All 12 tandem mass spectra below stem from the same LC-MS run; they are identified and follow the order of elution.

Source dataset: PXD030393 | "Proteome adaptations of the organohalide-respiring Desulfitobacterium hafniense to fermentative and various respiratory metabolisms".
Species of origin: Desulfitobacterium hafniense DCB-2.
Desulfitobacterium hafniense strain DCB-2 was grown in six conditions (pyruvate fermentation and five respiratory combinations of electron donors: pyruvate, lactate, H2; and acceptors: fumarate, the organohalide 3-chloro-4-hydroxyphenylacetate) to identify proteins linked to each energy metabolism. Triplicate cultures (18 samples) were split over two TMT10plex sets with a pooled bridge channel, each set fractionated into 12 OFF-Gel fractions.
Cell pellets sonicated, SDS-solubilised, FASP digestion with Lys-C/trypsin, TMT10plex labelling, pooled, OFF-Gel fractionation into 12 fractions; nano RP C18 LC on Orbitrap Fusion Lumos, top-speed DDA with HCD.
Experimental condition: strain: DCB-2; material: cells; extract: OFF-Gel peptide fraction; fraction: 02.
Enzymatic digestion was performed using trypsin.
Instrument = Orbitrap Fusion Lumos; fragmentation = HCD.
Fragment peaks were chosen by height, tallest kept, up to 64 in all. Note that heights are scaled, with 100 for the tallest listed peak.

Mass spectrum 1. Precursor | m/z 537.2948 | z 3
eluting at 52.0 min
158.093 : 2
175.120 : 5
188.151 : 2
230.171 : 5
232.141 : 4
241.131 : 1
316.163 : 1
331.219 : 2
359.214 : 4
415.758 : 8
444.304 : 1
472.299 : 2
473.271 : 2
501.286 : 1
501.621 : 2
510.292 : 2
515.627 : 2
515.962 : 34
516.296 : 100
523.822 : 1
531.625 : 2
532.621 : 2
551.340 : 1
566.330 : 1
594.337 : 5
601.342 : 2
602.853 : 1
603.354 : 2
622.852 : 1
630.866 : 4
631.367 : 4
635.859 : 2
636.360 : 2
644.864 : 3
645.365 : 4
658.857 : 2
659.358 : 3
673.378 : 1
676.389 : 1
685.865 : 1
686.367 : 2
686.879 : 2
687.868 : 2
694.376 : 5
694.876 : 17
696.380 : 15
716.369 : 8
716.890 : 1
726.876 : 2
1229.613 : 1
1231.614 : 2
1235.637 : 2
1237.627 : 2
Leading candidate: (tmt)-EIEDK(tmt)GGTM(ox)R (prob. 0.90)
Mods: a TMT 6/10/11-plex tag on the N-terminus, a TMT 6/10/11-plex tag on K5 and oxidation on M9
Elemental formula: C61[13C]8H118N16[15N]2O23S
Bonds covered: 7 of 9
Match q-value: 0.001
Fragment assignments: 175.120 = y1, 359.214 = b1, 472.299 = b2, 601.342 = b3, 716.369 = b4, 594.337 = b7^2, 644.864 = b8^2, 158.093 = y1-NH3, 635.859 = b8-H2O^2, 331.219 = a1, 444.304 = a2, 515.962 = parent-CH4SO^3, 230.171 = whole tag, 636.360 = b8-H2O^2 M+1, 645.365 = b8^2 M+1

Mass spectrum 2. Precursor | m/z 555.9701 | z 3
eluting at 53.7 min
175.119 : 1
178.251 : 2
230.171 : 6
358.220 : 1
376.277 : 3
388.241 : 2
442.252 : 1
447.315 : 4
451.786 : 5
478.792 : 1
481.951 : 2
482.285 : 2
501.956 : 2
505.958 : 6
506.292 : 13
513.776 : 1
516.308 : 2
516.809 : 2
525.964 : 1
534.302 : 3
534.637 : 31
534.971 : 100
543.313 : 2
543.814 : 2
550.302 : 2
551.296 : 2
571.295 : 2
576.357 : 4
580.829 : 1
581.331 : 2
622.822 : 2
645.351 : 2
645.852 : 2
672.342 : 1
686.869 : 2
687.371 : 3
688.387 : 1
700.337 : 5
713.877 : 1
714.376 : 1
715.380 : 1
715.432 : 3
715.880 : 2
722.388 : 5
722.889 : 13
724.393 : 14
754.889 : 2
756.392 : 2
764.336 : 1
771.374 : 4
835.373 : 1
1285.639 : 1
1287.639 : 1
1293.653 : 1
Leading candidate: (tmt)-M(ox)EEEAVREAK(tmt) (prob. 0.90)
Mods: a TMT 6/10/11-plex tag on the N-terminus, oxidation on M1 and a TMT 6/10/11-plex tag on K10
Elemental formula: C64[13C]8H122N16[15N]2O24S
Bonds covered: 8 of 9
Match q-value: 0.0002
Fragment assignments: 376.277 = y1, 447.315 = y2, 576.357 = y3, 451.786 = y6^2, 516.308 = y7^2, 580.829 = y8^2, 645.351 = y9^2, 764.336 = b4, 835.373 = b5, 715.432 = y4-NH3, 358.220 = y4-NH3^2, 442.252 = b2-CH4SO, 571.295 = b3-CH4SO, 700.337 = b4-CH4SO, 771.374 = b5-CH4SO, 534.637 = parent-CH4SO^3, 230.171 = whole tag, 516.809 = y7^2 M+1, 581.331 = y8^2 M+1, 645.852 = y9^2 M+1

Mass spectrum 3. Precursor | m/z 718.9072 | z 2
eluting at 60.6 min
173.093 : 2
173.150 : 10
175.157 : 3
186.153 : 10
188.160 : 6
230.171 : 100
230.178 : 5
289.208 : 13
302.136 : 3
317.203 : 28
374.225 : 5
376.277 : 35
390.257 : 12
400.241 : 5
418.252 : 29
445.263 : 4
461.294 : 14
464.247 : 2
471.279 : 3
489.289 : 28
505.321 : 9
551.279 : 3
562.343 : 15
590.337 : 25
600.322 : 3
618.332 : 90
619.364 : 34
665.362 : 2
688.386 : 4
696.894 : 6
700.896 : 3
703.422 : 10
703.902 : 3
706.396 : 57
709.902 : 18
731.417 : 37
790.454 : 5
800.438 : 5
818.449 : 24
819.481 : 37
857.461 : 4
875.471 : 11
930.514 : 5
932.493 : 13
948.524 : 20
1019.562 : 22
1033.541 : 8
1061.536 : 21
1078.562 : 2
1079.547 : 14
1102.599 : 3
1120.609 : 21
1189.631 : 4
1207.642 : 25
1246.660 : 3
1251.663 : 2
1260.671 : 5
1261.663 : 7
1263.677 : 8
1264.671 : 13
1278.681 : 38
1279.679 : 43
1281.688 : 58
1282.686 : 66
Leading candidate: (tmt)-STAELSGGEK(tmt) (prob. 0.99)
Mods: a TMT 6/10/11-plex tag on the N-terminus and a TMT 6/10/11-plex tag on K10
Elemental formula: C55[13C]8H107N13[15N]2O22
Bonds covered: 9 of 9
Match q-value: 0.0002
Fragment assignments: 376.277 = y1, 505.321 = y2, 562.343 = y3, 619.364 = y4, 706.396 = y5, 819.481 = y6, 948.524 = y7, 1019.562 = y8, 1120.609 = y9, 317.203 = b1, 418.252 = b2, 489.289 = b3, 618.332 = b4, 731.417 = b5, 818.449 = b6, 875.471 = b7, 932.493 = b8, 1061.536 = b9, 688.386 = y5-H2O, 930.514 = y7-H2O, 1102.599 = y9-H2O, 400.241 = b2-H2O, 471.279 = b3-H2O, 600.322 = b4-H2O, 800.438 = b6-H2O, 857.461 = b7-H2O, 289.208 = a1, 390.257 = a2, 461.294 = a3, 590.337 = a4, 703.422 = a5, 790.454 = a6, 1033.541 = a9, 709.902 = parent-H2O^2, 173.093 = internal TA, 302.136 = internal TAE, 230.171 = whole tag

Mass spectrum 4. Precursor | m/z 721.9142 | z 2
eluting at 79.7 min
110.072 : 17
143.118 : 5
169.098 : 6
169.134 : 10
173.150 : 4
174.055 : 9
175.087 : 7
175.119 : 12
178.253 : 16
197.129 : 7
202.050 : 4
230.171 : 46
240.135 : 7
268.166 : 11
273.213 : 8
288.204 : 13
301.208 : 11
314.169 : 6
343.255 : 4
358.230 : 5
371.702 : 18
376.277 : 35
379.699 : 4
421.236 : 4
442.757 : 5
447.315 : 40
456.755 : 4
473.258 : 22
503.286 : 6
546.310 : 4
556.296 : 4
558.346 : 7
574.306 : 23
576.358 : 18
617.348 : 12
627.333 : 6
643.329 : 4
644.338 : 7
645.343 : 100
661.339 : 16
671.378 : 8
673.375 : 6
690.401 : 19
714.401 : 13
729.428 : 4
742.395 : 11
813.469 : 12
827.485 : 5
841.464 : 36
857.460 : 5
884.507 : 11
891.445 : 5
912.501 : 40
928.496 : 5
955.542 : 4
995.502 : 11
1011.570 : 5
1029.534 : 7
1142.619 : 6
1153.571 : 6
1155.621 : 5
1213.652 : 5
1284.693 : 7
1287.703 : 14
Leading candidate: (tmt)-ALGGGEIGAAELR (prob. 0.90)
Mods: a TMT 6/10/11-plex tag on the N-terminus
Elemental formula: C59[13C]4H108N17[15N]O20
Bonds covered: 8 of 12
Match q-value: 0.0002
Fragment assignments: 175.119 = y1, 288.204 = y2, 729.428 = y7, 1029.534 = y11, 1142.619 = y12, 301.208 = b1, 714.401 = b6, 827.485 = b7, 884.507 = b8, 955.542 = b9, 1155.621 = b11, 273.213 = a1, 230.171 = whole tag

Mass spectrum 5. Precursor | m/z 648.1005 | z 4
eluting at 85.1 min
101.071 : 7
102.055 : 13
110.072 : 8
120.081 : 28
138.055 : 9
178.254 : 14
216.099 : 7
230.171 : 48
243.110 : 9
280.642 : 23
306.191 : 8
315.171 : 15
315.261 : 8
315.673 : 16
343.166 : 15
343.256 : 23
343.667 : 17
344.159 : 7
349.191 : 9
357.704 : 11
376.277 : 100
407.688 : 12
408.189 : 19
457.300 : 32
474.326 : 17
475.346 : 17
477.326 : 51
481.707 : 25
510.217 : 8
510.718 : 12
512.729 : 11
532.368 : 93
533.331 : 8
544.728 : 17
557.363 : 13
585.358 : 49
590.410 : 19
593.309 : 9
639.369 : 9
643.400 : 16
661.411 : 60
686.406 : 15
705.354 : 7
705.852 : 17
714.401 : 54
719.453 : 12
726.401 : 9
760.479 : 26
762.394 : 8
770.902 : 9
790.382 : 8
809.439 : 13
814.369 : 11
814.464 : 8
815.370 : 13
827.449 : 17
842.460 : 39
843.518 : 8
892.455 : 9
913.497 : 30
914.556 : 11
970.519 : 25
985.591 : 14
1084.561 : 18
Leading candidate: (tmt)-INQEQAGNTQNIAAM(ox)VEGVK(tmt) (prob. 0.99)
Mods: a TMT 6/10/11-plex tag on the N-terminus, oxidation on M15 and a TMT 6/10/11-plex tag on K20
Elemental formula: C103[13C]8H187N29[15N]2O37S
Bonds covered: 13 of 19
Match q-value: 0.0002
Fragment assignments: 376.277 = y1, 475.346 = y2, 532.368 = y3, 661.411 = y4, 760.479 = y5, 343.256 = b1, 457.300 = b2, 585.358 = b3, 714.401 = b4, 842.460 = b5, 913.497 = b6, 970.519 = b7, 1084.561 = b8, 643.400 = y4-H2O, 843.518 = y6-CH4SO, 914.556 = y7-CH4SO, 985.591 = y8-CH4SO, 315.261 = a1, 557.363 = a3, 686.406 = a4, 814.464 = a5, 216.099 = internal NT, 243.110 = internal NQ, 344.159 = internal NTQ, 101.071 = imm Q, 102.055 = imm E, 230.171 = whole tag

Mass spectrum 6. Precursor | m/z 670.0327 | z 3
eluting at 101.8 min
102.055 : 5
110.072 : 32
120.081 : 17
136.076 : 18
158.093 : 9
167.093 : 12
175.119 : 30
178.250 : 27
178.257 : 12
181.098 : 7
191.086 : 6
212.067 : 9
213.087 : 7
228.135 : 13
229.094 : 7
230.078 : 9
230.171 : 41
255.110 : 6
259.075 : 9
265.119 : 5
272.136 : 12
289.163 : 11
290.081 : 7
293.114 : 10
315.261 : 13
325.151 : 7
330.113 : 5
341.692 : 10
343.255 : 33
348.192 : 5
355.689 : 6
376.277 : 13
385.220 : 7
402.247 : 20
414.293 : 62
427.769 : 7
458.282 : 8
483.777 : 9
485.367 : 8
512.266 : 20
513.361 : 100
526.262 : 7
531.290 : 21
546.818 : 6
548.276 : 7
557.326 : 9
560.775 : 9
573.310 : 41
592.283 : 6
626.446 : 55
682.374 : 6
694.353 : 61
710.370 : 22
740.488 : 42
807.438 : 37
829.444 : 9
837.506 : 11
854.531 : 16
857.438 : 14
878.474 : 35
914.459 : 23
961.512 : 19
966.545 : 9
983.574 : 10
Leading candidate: (tmt)-LAVLNNEM(ox)ALYELNR (prob. 0.99)
Mods: a TMT 6/10/11-plex tag on the N-terminus and oxidation on M8
Elemental formula: C85[13C]4H147N22[15N]O27S
Bonds covered: 14 of 14
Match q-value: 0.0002
Fragment assignments: 175.119 = y1, 289.163 = y2, 402.247 = y3, 531.290 = y4, 694.353 = y5, 807.438 = y6, 878.474 = y7, 343.255 = b1, 414.293 = b2, 513.361 = b3, 626.446 = b4, 740.488 = b5, 854.531 = b6, 983.574 = b7, 158.093 = y1-NH3, 272.136 = y2-NH3, 385.220 = y3-NH3, 961.512 = y8-CH4SO, 837.506 = b6-NH3, 966.545 = b7-NH3, 315.261 = a1, 485.367 = a3, 228.135 = internal LN, 229.094 = internal NN, 265.119 = internal YE-CO, 293.114 = internal YE, 348.192 = internal ALY, 102.055 = imm E, 136.076 = imm Y, 230.171 = whole tag

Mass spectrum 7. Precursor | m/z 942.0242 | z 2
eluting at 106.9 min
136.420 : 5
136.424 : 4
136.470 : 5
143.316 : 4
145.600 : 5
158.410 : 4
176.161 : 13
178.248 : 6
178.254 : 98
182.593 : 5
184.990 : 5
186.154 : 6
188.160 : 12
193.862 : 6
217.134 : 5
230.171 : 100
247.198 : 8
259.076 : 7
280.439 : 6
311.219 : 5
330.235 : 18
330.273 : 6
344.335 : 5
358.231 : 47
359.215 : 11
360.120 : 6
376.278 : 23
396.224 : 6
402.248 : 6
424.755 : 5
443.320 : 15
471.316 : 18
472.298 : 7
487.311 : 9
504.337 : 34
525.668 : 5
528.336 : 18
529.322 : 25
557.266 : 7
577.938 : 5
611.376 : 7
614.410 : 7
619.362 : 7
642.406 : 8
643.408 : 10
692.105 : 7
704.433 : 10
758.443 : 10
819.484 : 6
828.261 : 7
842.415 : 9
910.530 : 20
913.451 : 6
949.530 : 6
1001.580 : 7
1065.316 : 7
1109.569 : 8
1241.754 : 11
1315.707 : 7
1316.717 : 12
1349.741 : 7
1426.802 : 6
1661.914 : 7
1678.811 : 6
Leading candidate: (tmt)-QIGM(ox)FIESLDQK(tmt) (prob. 0.99)
Mods: a TMT 6/10/11-plex tag on the N-terminus, oxidation on M4 and a TMT 6/10/11-plex tag on K12
Elemental formula: C78[13C]8H141N17[15N]2O25S
Bonds covered: 7 of 11
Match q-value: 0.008
Fragment assignments: 376.278 = y1, 504.337 = y2, 619.362 = y3, 819.484 = y5, 358.231 = b1, 471.316 = b2, 528.336 = b3, 487.311 = y2-NH3, 611.376 = b4-CH4SO, 758.443 = b5-CH4SO, 330.235 = a1, 443.320 = a2, 230.171 = whole tag

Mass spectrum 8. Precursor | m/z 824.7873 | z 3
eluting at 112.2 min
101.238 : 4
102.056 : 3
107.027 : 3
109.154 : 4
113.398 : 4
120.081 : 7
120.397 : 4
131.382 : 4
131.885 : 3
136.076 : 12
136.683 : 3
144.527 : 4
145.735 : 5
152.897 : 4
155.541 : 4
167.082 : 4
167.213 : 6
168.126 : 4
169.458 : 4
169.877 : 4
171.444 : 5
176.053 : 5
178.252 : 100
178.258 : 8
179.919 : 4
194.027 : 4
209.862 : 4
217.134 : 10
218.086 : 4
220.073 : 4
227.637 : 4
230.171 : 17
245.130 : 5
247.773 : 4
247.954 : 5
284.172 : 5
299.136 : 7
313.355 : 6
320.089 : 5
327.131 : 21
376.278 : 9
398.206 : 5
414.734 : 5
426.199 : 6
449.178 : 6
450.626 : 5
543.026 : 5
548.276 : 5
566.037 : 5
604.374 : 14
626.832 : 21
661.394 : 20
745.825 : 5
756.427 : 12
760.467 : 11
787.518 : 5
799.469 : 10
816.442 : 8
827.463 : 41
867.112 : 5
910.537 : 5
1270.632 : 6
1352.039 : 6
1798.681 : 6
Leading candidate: (tmt)-QGLNNAPDNVLEFAVGPMK(tmt) (prob. 0.90)
Mods: a TMT 6/10/11-plex tag on the N-terminus and a TMT 6/10/11-plex tag on K19
Elemental formula: C104[13C]8H180N26[15N]2O32S
Bonds covered: 6 of 18
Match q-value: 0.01
Fragment assignments: 376.278 = y1, 604.374 = y3, 661.394 = y4, 760.467 = y5, 756.427 = b5, 827.463 = b6, 799.469 = a6, 327.131 = internal PDN, 426.199 = internal PDNV, 102.056 = imm E, 120.081 = imm F, 230.171 = whole tag

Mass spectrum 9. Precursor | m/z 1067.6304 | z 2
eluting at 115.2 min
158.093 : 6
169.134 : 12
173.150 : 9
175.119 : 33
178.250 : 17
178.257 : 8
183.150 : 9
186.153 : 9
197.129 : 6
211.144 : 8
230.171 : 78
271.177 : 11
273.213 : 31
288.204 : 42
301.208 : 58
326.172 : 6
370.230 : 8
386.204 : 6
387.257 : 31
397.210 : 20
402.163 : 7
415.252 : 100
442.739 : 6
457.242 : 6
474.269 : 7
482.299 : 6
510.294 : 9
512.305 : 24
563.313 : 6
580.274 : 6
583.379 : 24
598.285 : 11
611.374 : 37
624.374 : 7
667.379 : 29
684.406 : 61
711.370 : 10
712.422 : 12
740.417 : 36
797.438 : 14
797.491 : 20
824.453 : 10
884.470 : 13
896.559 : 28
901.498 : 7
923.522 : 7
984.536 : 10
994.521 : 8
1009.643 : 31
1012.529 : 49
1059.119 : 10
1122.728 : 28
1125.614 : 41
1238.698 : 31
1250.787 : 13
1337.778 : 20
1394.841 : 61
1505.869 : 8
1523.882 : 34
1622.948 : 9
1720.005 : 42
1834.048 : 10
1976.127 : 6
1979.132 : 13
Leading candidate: (tmt)-ANPVEGSQIIVIPLGELR (prob. 0.99)
Mods: a TMT 6/10/11-plex tag on the N-terminus
Elemental formula: C93[13C]4H165N24[15N]O28
Bonds covered: 15 of 17
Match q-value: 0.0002
Fragment assignments: 175.119 = y1, 288.204 = y2, 474.269 = y4, 684.406 = y6, 797.491 = y7, 896.559 = y8, 1009.643 = y9, 1122.728 = y10, 1250.787 = y11, 1394.841 = y13, 1523.882 = y14, 1622.948 = y15, 1720.005 = y16, 1834.048 = y17, 301.208 = b1, 415.252 = b2, 512.305 = b3, 611.374 = b4, 740.417 = b5, 797.438 = b6, 884.470 = b7, 1012.529 = b8, 1125.614 = b9, 1238.698 = b10, 1337.778 = b11, 158.093 = y1-NH3, 271.177 = y2-NH3, 457.242 = y4-NH3, 667.379 = y6-NH3, 1505.869 = y14-H2O, 994.521 = b8-H2O, 273.213 = a1, 387.257 = a2, 583.379 = a4, 712.422 = a5, 984.536 = a8, 1059.119 = parent-NH3^2, 169.134 = internal PV-CO, 183.150 = internal IP-CO, 197.129 = internal PV, 211.144 = internal IP, 326.172 = internal PVE, 386.204 = internal GSQI, 397.210 = internal PLGE, 402.163 = internal EGSQ, 510.294 = internal PLGEL, 598.285 = internal PVEGSQ, 230.171 = whole tag

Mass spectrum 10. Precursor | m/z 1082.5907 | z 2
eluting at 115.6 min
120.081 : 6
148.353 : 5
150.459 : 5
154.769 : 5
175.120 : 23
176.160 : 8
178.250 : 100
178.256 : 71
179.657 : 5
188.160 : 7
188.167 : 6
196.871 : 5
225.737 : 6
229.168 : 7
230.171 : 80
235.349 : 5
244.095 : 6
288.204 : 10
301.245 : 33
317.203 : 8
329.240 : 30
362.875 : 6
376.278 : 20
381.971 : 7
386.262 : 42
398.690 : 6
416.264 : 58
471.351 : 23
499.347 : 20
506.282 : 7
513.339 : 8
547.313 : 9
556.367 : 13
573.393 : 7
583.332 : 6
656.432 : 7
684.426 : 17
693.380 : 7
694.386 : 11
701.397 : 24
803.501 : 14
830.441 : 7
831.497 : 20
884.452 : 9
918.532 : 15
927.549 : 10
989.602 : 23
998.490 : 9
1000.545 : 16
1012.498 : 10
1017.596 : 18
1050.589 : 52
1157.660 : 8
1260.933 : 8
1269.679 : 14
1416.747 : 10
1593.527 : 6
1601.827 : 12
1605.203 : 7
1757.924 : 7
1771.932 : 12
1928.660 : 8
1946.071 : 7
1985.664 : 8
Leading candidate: (tmt)-VGIGQFSVM(ox)GLEGLDQLR (prob. 0.99)
Mods: a TMT 6/10/11-plex tag on the N-terminus and oxidation on M9
Elemental formula: C92[13C]4H159N24[15N]O29S
Bonds covered: 14 of 17
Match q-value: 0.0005
Fragment assignments: 175.120 = y1, 288.204 = y2, 416.264 = y3, 701.397 = y6, 830.441 = y7, 1000.545 = y9, 329.240 = b1, 386.262 = b2, 499.347 = b3, 556.367 = b4, 684.426 = b5, 831.497 = b6, 918.532 = b7, 1017.596 = b8, 1269.679 = y12-CH4SO, 1416.747 = y13-CH4SO, 1601.827 = y15-CH4SO, 1771.932 = y17-CH4SO, 1157.660 = b10-CH4SO, 301.245 = a1, 471.351 = a3, 656.432 = a5, 803.501 = a6, 989.602 = a8, 1050.589 = parent-CH4SO^2, 120.081 = imm F, 230.171 = whole tag

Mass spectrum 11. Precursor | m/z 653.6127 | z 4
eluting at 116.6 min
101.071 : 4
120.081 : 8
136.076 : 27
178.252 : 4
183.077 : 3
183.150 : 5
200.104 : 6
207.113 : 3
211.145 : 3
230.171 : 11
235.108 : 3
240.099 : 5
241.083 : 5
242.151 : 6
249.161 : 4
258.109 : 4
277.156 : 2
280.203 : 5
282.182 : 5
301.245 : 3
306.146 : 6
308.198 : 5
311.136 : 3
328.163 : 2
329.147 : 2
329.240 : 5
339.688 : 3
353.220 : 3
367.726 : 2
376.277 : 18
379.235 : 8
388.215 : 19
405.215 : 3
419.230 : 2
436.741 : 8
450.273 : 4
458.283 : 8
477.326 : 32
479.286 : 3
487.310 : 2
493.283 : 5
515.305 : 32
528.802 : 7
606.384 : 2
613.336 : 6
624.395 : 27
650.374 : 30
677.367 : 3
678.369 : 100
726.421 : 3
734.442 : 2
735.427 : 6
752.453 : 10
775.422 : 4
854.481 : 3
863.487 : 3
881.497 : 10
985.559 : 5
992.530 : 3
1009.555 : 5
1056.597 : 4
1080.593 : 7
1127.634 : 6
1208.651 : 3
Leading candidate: (tmt)-VEGYPPIAAYLQAQEQFTK(tmt) (prob. 0.99)
Mods: a TMT 6/10/11-plex tag on the N-terminus and a TMT 6/10/11-plex tag on K19
Elemental formula: C116[13C]8H189N25[15N]2O34
Bonds covered: 16 of 18
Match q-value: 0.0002
Fragment assignments: 376.277 = y1, 477.326 = y2, 624.395 = y3, 752.453 = y4, 881.497 = y5, 1009.555 = y6, 1080.593 = y7, 1208.651 = y8, 329.240 = b1, 458.283 = b2, 515.305 = b3, 678.369 = b4, 775.422 = b5, 985.559 = b7, 1056.597 = b8, 1127.634 = b9, 606.384 = y3-H2O, 734.442 = y4-H2O, 735.427 = y4-NH3, 367.726 = y4-H2O^2, 863.487 = y5-H2O, 992.530 = y6-NH3, 301.245 = a1, 487.310 = a3, 650.374 = a4, 183.150 = internal PI-CO, 200.104 = internal QA, 207.113 = internal AY-CO, 211.145 = internal PI, 235.108 = internal AY, 240.099 = internal QE-H2O, 242.151 = internal LQ, 249.161 = internal YL-CO, 258.109 = internal QE, 277.156 = internal YL, 282.182 = internal PIA, 306.146 = internal AAY, 308.198 = internal PPI, 311.136 = internal AQE-H2O, 328.163 = internal QAQ, 329.147 = internal AQE, 353.220 = internal PIAA, 379.235 = internal PPIA, 405.215 = internal YLQ, 419.230 = internal IAAY, 450.273 = internal PPIAA, 613.336 = internal PPIAAY, 101.071 = imm Q, 120.081 = imm F, 136.076 = imm Y, 230.171 = whole tag

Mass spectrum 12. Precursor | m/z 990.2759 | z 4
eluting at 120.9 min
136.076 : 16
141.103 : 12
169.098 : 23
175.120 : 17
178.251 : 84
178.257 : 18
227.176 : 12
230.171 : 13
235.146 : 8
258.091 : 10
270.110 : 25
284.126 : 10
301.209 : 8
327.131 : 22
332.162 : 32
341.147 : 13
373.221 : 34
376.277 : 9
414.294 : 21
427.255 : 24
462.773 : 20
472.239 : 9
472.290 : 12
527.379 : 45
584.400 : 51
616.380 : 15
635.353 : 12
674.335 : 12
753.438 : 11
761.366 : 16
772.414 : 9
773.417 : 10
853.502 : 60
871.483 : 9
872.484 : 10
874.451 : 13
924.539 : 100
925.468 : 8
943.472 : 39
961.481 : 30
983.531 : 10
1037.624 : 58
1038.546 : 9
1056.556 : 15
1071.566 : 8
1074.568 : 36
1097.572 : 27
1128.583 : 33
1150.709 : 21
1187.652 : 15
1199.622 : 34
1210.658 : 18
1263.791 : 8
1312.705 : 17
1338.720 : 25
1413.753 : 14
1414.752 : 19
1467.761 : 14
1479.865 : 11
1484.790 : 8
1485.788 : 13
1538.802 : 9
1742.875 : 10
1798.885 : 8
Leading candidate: (tmt)-ALLGPGDALLLTDPAYVSYGPC(cam)ATLAGAEVHYVPTR (prob. 0.99)
Mods: a TMT 6/10/11-plex tag on the N-terminus and carbamidomethylation on C22
Elemental formula: C177[13C]4H282N43[15N]O53S
Bonds covered: 23 of 35
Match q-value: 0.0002
Fragment assignments: 175.120 = y1, 373.221 = y3, 472.290 = y4, 635.353 = y5, 772.414 = y6, 871.483 = y7, 1071.566 = y9, 1128.583 = y10, 1199.622 = y11, 1312.705 = y12, 1413.753 = y13, 1484.790 = y14, 1798.885 = y17, 301.209 = b1, 414.294 = b2, 527.379 = b3, 584.400 = b4, 853.502 = b7, 924.539 = b8, 1037.624 = b9, 1150.709 = b10, 1263.791 = b11, 1479.865 = b13, 1467.761 = y14-NH3, 141.103 = internal PA-CO, 169.098 = internal PA, 227.176 = internal LL, 258.091 = internal PC(cam), 270.110 = internal PGD, 284.126 = internal DPA, 327.131 = internal GPGD, 332.162 = internal PAY, 341.147 = internal PGDA, 136.076 = imm Y, 230.171 = whole tag, 872.484 = y7 M+1, 1414.752 = y13 M+1, 1485.788 = y14 M+1